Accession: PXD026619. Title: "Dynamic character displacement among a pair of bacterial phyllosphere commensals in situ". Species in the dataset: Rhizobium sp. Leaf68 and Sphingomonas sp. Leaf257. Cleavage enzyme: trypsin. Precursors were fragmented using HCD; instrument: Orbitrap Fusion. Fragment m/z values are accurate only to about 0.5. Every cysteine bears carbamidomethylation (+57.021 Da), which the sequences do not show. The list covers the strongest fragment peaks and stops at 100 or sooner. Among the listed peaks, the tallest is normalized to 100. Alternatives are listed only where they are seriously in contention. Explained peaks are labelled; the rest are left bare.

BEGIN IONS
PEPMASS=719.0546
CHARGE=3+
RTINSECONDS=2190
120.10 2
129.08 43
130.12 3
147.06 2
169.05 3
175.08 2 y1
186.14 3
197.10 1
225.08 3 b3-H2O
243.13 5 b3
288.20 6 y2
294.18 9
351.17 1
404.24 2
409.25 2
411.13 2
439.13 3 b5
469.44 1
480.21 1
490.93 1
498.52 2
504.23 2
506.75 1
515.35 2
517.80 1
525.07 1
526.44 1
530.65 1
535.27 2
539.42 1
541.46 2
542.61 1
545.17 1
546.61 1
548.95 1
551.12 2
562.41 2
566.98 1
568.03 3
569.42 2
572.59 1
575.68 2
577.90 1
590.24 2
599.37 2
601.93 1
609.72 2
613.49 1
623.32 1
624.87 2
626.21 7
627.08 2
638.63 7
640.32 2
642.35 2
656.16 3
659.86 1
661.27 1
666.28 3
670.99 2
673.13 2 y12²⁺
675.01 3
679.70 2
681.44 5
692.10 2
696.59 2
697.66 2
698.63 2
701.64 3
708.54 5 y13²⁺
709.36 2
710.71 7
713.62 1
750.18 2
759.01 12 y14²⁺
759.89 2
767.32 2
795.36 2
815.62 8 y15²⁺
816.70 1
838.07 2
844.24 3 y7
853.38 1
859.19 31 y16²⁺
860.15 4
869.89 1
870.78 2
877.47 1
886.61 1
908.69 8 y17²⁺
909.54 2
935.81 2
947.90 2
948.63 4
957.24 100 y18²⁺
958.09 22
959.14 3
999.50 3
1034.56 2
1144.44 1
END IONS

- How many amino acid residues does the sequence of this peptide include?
  21 residues long.

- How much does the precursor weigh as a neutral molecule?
  2154.142 Da, calculated as (m/z − 1.00728) × 3.

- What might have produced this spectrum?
  GGKPVSLTATAATRPSNEELR
Estimated confidence: near certain

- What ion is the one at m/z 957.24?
  At m/z 957.24: y18²⁺, corresponding to the last 18 residues (PVSLTATAATRPSNEELR), charge 2+.